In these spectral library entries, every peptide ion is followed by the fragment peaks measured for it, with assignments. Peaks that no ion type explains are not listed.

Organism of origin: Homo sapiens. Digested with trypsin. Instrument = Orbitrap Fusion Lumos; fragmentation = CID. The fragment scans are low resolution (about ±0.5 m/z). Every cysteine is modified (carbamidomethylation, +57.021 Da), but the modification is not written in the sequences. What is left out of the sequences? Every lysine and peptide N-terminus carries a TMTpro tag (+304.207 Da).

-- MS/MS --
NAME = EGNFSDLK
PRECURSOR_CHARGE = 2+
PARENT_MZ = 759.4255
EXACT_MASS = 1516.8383
m/z | Int. | ion
1084.56 | 301 | y7
1067.71 | 256 | b7 or y7-NH3
954.20 | 570 | b6
913.39 | 124 | y5
839.43 | 109 | b5
752.66 | 232 | b4
679.40 | 168 | y3
564.34 | 999 | y2
491.15 | 231 | b2
451.35 | 263 | y1
434.29 | 314 | b1
406.16 | 136 | a1
How sure: secure, 98%

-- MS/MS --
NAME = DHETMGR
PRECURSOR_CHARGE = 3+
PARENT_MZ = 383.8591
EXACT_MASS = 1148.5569
m/z | Int. | ion
594.13 | 20 | y5+i
593.15 | 94 | y5
558.31 | 10 | b2+i
557.27 | 60 | b2
465.22 | 27 | y4+i
464.14 | 212 | y4
420.18 | 102 | b1
394.23 | 45 | b4²⁺
377.93 | 999 | prec-H2O³⁺
365.87 | 90 | y6²⁺
364.05 | 15 | y3+i
363.10 | 73 | y3
343.66 | 239 | b3²⁺
279.23 | 192 | b2²⁺
232.11 | 46 | y2
How sure: probable, 95%

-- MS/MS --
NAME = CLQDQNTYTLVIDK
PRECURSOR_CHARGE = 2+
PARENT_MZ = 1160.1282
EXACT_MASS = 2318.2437
m/z | Int. | ion
1852.78 | 161 | b13-NH3+i
1851.84 | 114 | b13-NH3
1753.72 | 224 | b12
1725.78 | 83 | a12
1640.67 | 482 | b11
1624.55 | 67 | b11-NH3+i
1623.65 | 132 | b11-NH3
1613.77 | 172 | y11
1541.65 | 266 | b10
1523.65 | 244 | b10-H2O
1498.74 | 338 | y10
1482.68 | 271 | y10-NH3+i
1481.70 | 250 | y10-NH3
1480.65 | 59 | y10-H2O
1428.59 | 206 | b9
1411.54 | 149 | b9-NH3
1410.50 | 95 | b9-H2O
1370.63 | 122 | y9
1327.54 | 286 | b8
1310.57 | 177 | b8-NH3
1309.42 | 100 | b8-H2O
1256.64 | 90 | y8
1164.37 | 46 | b7
1137.64 | 93 | y7-H2O
1063.44 | 211 | b6
993.34 | 280 | y6+i
992.47 | 348 | y6
949.30 | 208 | b5
891.48 | 178 | y5
822.23 | 469 | b4+i
821.27 | 978 | b4
779.34 | 248 | y4+i
778.38 | 468 | y4
706.44 | 409 | b3
680.40 | 307 | y3+i
679.32 | 858 | y3
678.18 | 44 | a3
578.27 | 105 | b2
567.26 | 277 | y2+i
566.28 | 560 | y2
465.25 | 166 | b1
452.20 | 183 | y1+i
451.21 | 999 | y1
How sure: secure, 99%

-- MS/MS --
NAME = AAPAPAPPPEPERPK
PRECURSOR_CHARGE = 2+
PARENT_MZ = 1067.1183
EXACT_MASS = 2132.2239
m/z | Int. | ion
1757.79 | 147 | y14
1687.00 | 810 | y13
1585.81 | 14 | b13
1519.88 | 111 | y11+i
1518.77 | 685 | y11
1429.67 | 65 | b12
1422.56 | 11 | y10+i
1421.72 | 58 | y10
1350.66 | 999 | y9
1333.66 | 24 | y9-NH3
1332.75 | 24 | y9-H2O
1254.65 | 14 | y8+i
1253.76 | 89 | y8
1203.54 | 145 | b10
1156.53 | 65 | y7
1059.53 | 13 | y6
930.33 | 275 | y5
843.90 | 78 | y13²⁺
815.50 | 22 | y4-H2O
795.32 | 60 | y12²⁺
784.20 | 45 | b6+i
783.32 | 515 | b6
755.34 | 129 | a6
711.85 | 28 | y10²⁺
704.23 | 90 | y3
627.30 | 28 | y8²⁺
615.28 | 280 | b4
548.17 | 24 | y2
447.18 | 361 | b2
419.32 | 40 | a2
376.29 | 127 | b1
348.24 | 58 | a1
How sure: secure, 99%